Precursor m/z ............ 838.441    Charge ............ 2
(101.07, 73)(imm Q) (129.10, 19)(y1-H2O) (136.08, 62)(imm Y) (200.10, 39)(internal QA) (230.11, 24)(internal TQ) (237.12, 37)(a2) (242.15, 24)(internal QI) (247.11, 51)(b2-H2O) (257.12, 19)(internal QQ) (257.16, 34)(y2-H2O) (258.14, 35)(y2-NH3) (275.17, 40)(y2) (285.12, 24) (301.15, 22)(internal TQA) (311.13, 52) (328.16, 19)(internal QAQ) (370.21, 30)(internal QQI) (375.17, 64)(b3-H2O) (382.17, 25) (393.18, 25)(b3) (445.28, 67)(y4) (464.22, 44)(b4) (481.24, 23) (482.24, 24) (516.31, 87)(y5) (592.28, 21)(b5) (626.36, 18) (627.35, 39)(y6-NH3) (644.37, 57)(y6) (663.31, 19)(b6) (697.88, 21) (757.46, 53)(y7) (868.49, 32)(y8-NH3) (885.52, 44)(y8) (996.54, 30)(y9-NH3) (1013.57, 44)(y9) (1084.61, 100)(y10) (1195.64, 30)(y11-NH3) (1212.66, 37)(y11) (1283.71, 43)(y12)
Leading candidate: YTQAQAQQIQAGIQK
How sure: high
Alternative assignments: -
Formula: C72H118N22O24; Calculated monoisotopic mass: 1674.8689 Da; Matched intensity: 88%; Bond coverage: 10 of 14; Measured neutral mass: 1674.867 Da; Residues the ladder does not order: Y1-Q3, G12-I13, Q14-K15

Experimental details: The specimen is from Prevotella intermedia ATCC 25611 = DSM 20706. Sample details: strain: ATCC 25611; medium: brain-heart infusion and tryptic soy broth with hemin, vitamin K and cysteine; time: 24 h growth. The digestion used trypsin. The data come from Orbitrap Fusion Lumos.